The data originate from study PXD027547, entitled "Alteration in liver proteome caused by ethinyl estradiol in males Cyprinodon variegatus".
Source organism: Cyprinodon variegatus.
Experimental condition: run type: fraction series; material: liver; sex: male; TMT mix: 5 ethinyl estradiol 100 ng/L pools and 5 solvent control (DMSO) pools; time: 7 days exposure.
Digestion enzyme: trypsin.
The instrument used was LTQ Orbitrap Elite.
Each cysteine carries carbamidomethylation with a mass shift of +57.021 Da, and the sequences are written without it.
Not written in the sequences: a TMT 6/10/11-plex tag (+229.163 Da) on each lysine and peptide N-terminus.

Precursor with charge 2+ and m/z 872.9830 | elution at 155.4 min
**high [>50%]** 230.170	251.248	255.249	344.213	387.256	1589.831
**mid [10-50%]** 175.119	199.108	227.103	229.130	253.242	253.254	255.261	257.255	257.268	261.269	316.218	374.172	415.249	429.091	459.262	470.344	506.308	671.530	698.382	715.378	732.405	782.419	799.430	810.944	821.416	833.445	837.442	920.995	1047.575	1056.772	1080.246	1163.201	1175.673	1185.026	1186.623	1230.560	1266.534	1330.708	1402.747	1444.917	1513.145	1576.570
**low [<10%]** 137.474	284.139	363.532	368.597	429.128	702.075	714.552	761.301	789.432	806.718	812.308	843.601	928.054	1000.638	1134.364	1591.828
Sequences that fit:
1. NAPWTLTPEFLAR - 99%
Modified residues: only the fixed ones | Molecular formula: C79[13C]4H126N19[15N]O21 | Explained intensity: 40% | Backbone bonds with an ion: 8 of 12 | Protein's organism: Cyprinodon variegatus | Order not shown by the fragments: P3-W4, P8-E9, F10-A12
Matched peaks:
344.213 b1+
230.170 whole tag
387.256 a2+
1330.708 y11+
415.249 b2+
374.172 int PEF
316.218 a1+
175.119 y1+
732.405 y6+
506.308 y4+
799.430 b5+
715.378 y6-NH3+
229.130 y2-NH3+
833.445 y7+
1047.575 y9+
698.382 b4+